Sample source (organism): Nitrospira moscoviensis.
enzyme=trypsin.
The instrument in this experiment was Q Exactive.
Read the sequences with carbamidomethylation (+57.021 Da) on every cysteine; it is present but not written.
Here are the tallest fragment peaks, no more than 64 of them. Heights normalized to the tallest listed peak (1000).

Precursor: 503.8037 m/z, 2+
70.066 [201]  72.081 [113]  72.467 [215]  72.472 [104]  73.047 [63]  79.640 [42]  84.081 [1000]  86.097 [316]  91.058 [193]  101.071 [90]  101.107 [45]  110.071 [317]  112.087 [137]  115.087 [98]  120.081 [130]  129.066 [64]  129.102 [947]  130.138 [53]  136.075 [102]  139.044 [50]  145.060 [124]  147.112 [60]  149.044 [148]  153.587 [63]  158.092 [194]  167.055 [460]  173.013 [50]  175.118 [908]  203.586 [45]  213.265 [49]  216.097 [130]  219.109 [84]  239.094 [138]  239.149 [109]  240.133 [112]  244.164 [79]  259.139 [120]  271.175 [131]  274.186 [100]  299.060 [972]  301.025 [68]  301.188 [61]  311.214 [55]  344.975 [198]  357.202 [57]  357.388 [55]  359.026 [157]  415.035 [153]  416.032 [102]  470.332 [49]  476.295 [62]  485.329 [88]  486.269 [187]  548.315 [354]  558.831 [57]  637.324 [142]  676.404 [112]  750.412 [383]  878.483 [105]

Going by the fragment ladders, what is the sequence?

The precursor sits at m/z 503.8037 with charge 2+, so the neutral mass is 1005.593 Da.

y ions read from the C-terminal end; the starting point is water plus a proton (19.018):
y1 175.118: +156.100 = R
y2 274.186: +99.068 = V
y(n) 637.324: +363.138 = unidentified residues
y(n) 750.412: +113.088 = L/I
From the last y ion to the whole peptide (MH+): 256.19 = maybe K + K

Combined: [256.19 Da]L[363.138 Da]VR. These steps give only the mass of each gap. L stands for leucine or isoleucine, which have the same mass.

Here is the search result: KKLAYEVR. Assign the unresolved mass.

KK weighs 256.190, for the gap of 256.19.
AYE weighs 363.143, for the gap of 363.138.
Its calculated mass is 1005.597 Da, and the precursor gives 1005.593.

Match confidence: secure, 98%
Interpreted peaks:
| m/z | ion |
|---|---|
| 84.081 | imm. K-NH3 |
| 175.118 | y1 |
| 750.412 | y6 |
| 86.097 | imm. L/I |
| 158.092 | y1-NH3 |
| 637.324 | y5 |
| 112.087 | imm. R-NH3 |
| 72.081 | imm. V |
| 136.075 | imm. Y |
| 274.186 | y2 |
| 101.107 | a1 |